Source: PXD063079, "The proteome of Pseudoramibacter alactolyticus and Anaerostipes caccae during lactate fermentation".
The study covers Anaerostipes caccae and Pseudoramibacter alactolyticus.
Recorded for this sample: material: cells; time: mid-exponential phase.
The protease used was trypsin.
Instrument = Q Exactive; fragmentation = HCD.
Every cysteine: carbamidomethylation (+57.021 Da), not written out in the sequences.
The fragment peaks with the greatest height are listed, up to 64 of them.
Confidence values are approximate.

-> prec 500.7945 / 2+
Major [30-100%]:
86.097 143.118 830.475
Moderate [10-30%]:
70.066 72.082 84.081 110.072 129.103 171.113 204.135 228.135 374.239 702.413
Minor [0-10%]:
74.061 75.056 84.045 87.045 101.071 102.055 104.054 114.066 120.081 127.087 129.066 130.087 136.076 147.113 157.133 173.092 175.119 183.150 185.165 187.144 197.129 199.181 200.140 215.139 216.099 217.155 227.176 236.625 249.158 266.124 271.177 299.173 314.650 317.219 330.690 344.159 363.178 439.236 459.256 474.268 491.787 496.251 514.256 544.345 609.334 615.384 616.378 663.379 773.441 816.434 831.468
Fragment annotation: 143.12 is a2 | 86.10 is immonium L/I | 830.48 is y10 | 171.11 is b2 | 228.14 is b3 | 374.24 is y4 | 129.10 is y1-18 | 204.14 is y2 | 702.41 is y8 | 84.08 is immonium K-17 | 101.07 is internal GA-28 | 615.38 is y7 | 544.35 is y6 | 147.11 is y1 | 130.09 is y1-17 | 271.18 is a4 | 216.10 is internal GAS | 299.17 is b4 | 317.22 is y3 | 129.07 is internal GA | 514.26 is b7 | 491.79 is p-18^2+ | 439.24 is b6-18 | 609.33 is b8-18 | 496.25 is b7-18 | 200.14 is a3
Proposed sequence: GIGASAGIGIGK
Est. probability: 0.99
Calculated monoisotopic mass: 999.5713 Da
Precursor mass error: +3.1 ppm
Bonds covered: 10 of 11
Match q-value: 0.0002
Source protein: Phosphoenolpyruvate-protein phosphotransferase (ptsP, B0MJA7)
Location: 4-15
Taxon: Anaerostipes caccae
Precursor neutral mass: 999.574 Da
Residues the ladder does not order: G1-I2